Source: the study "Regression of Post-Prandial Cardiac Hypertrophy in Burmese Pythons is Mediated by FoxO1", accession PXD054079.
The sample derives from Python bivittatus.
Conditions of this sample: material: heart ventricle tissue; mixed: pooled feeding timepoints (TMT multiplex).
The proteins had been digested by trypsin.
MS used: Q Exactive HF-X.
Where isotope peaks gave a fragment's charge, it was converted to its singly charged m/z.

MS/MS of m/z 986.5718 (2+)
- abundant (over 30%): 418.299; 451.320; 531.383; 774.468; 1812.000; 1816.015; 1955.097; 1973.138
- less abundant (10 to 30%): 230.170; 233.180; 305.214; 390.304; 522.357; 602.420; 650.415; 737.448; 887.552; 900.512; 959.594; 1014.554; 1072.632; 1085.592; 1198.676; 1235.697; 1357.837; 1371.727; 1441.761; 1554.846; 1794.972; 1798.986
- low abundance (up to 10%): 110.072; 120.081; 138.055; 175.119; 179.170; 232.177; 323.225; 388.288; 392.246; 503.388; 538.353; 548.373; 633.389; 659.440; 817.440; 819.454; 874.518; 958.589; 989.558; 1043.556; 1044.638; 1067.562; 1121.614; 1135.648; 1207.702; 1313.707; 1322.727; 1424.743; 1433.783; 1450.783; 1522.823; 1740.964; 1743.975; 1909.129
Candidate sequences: {"[+304.2071]-IIAGDLANYSQAK[+304.2071]": 0.99}
Mods: a TMTpro tag on the N-terminus and a TMTpro tag on K13; Precursor mass error: +0.2 ppm; Cleavages seen: 12 of 12; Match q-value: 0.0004; Organism: Python bivittatus; Precursor neutral mass: 1971.129 Da; Order not shown by the fragments: none
Annotation:
| m/z | ion |
|---|---|
| 451.320 | y1 |
| 522.357 | y2 |
| 650.415 | y3 |
| 737.448 | y4 |
| 900.512 | y5 |
| 1014.554 | y6 |
| 1085.592 | y7 |
| 1198.676 | y8 |
| 1313.707 | y9 |
| 1441.761 | y11 |
| 1554.846 | y12 |
| 418.299 | b1 |
| 531.383 | b2 |
| 602.420 | b3 |
| 659.440 | b4 |
| 774.468 | b5 |
| 887.552 | b6 |
| 958.589 | b7 |
| 1072.632 | b8 |
| 1235.697 | b9 |
| 1322.727 | b10 |
| 1450.783 | b11 |
| 633.389 | y3-NH3 |
| 1424.743 | y11-NH3 |
| 390.304 | a1 |
| 503.388 | a2 |
| 1044.638 | a8 |
| 1207.702 | a9 |
| 305.214 | intact tag |
| 959.594 | b7 13C |